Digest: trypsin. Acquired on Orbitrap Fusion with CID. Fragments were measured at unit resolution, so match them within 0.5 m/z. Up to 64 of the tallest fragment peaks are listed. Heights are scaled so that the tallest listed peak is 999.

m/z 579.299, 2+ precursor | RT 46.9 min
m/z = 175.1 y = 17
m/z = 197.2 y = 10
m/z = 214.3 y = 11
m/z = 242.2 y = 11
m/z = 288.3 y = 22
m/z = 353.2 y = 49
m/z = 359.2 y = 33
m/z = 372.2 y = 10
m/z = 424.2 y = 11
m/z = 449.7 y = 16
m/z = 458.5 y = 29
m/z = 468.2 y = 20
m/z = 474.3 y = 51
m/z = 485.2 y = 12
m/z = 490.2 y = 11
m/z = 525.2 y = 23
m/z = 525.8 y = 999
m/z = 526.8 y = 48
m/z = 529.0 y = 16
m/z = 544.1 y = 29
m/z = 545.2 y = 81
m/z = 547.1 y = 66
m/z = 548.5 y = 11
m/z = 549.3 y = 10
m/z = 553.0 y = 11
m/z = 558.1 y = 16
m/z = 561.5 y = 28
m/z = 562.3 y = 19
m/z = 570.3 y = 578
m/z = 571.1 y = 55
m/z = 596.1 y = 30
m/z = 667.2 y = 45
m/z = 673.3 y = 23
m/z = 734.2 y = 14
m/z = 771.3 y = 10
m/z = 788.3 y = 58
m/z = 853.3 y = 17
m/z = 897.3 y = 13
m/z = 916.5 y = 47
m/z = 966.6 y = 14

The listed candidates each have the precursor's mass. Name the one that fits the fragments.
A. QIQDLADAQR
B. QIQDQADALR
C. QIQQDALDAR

QIQDQADALR, candidate B. b and y ions with a match: 7 for A, 11 for B and 7 for C.

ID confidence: 0.99
Ion assignments: 175.1 -> y1, 288.3 -> y2, 359.2 -> y3, 474.3 -> y4, 545.2 -> y5, 673.3 -> y6, 788.3 -> y7, 916.5 -> y8, 353.2 -> b3-NH3, 596.1 -> b5-NH3, 667.2 -> b6-NH3, 570.3 -> precursor-H2O++